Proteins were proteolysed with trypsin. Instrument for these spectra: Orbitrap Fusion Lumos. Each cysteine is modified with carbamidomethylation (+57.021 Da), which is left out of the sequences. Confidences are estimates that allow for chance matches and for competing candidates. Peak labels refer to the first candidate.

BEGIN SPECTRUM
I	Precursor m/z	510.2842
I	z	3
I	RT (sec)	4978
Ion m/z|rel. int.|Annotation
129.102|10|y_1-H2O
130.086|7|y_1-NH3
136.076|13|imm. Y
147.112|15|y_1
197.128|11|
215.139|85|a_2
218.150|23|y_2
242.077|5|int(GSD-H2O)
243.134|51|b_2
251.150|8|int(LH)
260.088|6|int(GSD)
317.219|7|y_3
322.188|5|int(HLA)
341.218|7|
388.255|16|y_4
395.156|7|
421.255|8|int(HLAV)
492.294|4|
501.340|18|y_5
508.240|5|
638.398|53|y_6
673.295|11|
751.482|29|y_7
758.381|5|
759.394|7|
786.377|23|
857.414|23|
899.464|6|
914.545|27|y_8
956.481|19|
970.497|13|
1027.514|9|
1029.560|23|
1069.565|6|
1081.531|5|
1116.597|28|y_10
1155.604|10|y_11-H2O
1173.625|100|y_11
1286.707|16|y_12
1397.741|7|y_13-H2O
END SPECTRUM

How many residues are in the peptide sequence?
Residue count: 14.

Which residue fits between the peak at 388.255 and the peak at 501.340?
Subtraction gives 113.085, which matches the residue mass of leucine or isoleucine (L/I) (113.084).

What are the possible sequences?
LEIGSDYLHLAVAK, near certain, 99%

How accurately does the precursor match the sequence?
By calculation the m/z is 510.2838, which means an error of +0.7 ppm.

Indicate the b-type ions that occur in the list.
b2.

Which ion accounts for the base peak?
Identity of m/z 1173.625: y_11 - the last 11 residues (GSDYLHLAVAK), charge 1+.

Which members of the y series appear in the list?
y1, y2, y3, y4, y5, y6, y7, y8, y10, y11 and y12.